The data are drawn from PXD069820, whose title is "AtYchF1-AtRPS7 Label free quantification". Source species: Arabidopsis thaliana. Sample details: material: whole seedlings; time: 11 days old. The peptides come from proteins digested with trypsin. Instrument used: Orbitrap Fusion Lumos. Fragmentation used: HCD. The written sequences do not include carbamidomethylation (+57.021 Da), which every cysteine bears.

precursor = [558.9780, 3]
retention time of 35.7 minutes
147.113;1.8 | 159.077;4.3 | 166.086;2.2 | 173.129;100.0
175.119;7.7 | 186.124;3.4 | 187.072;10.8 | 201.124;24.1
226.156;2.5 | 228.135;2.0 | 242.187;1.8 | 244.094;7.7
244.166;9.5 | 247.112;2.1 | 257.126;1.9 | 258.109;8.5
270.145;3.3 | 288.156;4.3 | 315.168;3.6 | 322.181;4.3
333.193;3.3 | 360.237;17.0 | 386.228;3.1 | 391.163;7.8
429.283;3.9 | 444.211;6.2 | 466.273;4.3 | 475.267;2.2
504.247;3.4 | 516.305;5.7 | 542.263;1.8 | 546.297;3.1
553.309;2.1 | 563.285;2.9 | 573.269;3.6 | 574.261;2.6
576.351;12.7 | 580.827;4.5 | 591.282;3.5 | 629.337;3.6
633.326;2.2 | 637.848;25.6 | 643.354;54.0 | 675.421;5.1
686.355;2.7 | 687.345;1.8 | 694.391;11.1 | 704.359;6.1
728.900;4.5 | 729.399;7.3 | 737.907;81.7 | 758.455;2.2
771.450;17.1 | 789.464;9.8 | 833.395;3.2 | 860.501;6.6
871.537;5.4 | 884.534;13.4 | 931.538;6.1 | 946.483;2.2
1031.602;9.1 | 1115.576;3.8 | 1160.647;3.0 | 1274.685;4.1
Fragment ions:
175.119,y1
360.237,y3
475.267,y4
546.297,y5
643.354,y6
322.181,y6 2+
771.450,y7
386.228,y7 2+
884.534,y8
1031.602,y9
516.305,y9 2+
1160.647,y10
580.827,y10 2+
1274.685,y11
637.848,y11 2+
694.391,y12 2+
737.907,y13 2+
201.124,b2
288.156,b3
629.337,y11-NH3 2+
728.900,y13-H2O 2+
729.399,y13-NH3 2+
270.145,b3-H2O
173.129,a2
553.309,prec-NH3 3+
159.077,internal AD-CO
186.124,internal GK
187.072,internal AD
226.156,internal KP
228.135,internal IN
242.187,internal LK
244.094,internal NE
315.168,internal SIN
391.163,internal NEF
444.211,internal SINE
504.247,internal INEF
First choice: SLSINEFLKPADGKR
Confidence: 0.99
Lower-ranked matches: n/a
PTMs: none
Theoretical neutral mass: 1673.9101 Da
Bond coverage: 12 of 14
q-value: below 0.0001
From protein: RGG repeats nuclear RNA binding protein C (RGGC, Q9LVT8)
Protein positions: 299-313
Species: Arabidopsis thaliana
Residues whose order the peaks leave open: S1-L2, G13-K14